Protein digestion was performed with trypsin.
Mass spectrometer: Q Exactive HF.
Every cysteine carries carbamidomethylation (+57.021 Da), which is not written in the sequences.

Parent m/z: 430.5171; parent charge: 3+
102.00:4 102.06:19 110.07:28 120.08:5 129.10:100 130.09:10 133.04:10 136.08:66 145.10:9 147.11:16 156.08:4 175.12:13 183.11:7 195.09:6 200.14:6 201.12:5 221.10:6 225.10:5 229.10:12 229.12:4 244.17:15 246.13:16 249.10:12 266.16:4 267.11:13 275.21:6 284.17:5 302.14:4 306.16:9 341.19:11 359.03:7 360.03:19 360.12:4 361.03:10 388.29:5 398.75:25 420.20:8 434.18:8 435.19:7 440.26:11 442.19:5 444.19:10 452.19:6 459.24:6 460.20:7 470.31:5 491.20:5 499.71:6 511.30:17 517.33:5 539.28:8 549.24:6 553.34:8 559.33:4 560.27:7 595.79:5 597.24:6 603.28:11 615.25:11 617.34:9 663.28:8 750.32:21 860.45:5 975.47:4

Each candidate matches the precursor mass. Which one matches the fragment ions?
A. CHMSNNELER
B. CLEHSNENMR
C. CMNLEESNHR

CLEHSNENMR (B). The number of matched b and y ions is 1 for A, 7 for B and 1 for C.

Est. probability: 99%
Identified fragments: [(110.07, "imm(H)"), (750.32, "y6"), (102.06, "imm(E)"), (246.13, "a2"), (175.12, "y1"), (133.04, "a1"), (444.19, "y7++"), (306.16, "y2"), (420.20, "y3"), (663.28, "y5"), (435.19, "y7-H2O++"), (549.24, "y4"), (499.71, "y8-H2O++")]